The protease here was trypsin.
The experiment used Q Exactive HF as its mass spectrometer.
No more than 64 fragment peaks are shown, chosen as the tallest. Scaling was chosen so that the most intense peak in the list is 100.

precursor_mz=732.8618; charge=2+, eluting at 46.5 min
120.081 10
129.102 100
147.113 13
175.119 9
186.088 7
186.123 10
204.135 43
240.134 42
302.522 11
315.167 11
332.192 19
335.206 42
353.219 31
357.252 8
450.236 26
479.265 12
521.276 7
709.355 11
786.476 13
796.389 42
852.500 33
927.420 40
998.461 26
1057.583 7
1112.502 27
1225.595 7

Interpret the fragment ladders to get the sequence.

Precursor: m/z 732.8618; charge: 2+; neutral mass: 1463.709 Da.

y series from the C-terminal end, starting value H2O + H+ (19.018):
y1 147.113: +128.095 = K
y2 204.135: +57.022 = G
y3 332.192: +128.057 = Q
y4 479.265: +147.073 = F
y6 709.355: +230.090 = a gap consistent with E + T, or M + V
y7 796.389: +87.034 = S
y8 927.420: +131.031 = M
y9 998.461: +71.041 = A
y10 1112.502: +114.041 = N
y11 1225.595: +113.093 = L/I
Last y ion to whole peptide (MH+): 239.12 = an open gap

Stepping through the b ions from the N-terminus, beginning from a proton (1.007):
b? 240.134: +239.127 = an open gap
b? 353.219: +113.085 = L/I

Result: [239.127 Da]LNAMS[230.090 Da]FQGK, incomplete where a mass is shown. Leu and Ile weigh the same, so both are written L.

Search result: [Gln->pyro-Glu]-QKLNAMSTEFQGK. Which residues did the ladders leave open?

239.127 = [Gln->pyro-Glu]-QK (calculated 239.127)
230.090 = TE (calculated 230.090)
The whole peptide comes to 1463.708 Da, against 1463.709 measured.

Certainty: 0.99
Labelled peaks: y1-H2O 129.10 | y2 204.14 | y7 796.39 | b3-H2O 335.21 | b2 240.13 | y8 927.42 | b3 353.22 | y10 1112.50 | b4-NH3 450.24 | y9 998.46 | y3 332.19 | y1 147.11 | y4 479.27 | y3-NH3 315.17 | y6 709.36 | y2-H2O 186.12 | imm(F) 120.08 | y11 1225.60 | b5-NH3 521.28 | internal NA 186.09